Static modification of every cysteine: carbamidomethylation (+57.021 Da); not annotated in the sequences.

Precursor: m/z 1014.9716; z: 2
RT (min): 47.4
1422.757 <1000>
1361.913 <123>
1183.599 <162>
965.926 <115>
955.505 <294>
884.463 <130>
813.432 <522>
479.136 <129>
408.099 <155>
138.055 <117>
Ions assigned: 408.099 (b3), 479.136 (b4), 813.432 (y7), 884.463 (y8), 955.505 (y9), 1183.599 (y11), 1422.757 (y14)
Proposed peptide: CSCAQPAAEVAAPGWAQVR - high
Mods: only the fixed ones | Calculated monoisotopic mass: 2027.9306 Da | Precursor mass error: -0.9 ppm | Bond coverage: 7 of 18 | Protein match: Extracellular serine/threonine protein kinase FAM20C (FAM20C, Q8IXL6) | Taxon: Homo sapiens | Peptide ends: one end was not made by the enzyme

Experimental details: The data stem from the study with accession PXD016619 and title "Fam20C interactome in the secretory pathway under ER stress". This one is from Homo sapiens. The digest was prepared with trypsin. Fragmentation was carried out by HCD, with Q Exactive as the instrument.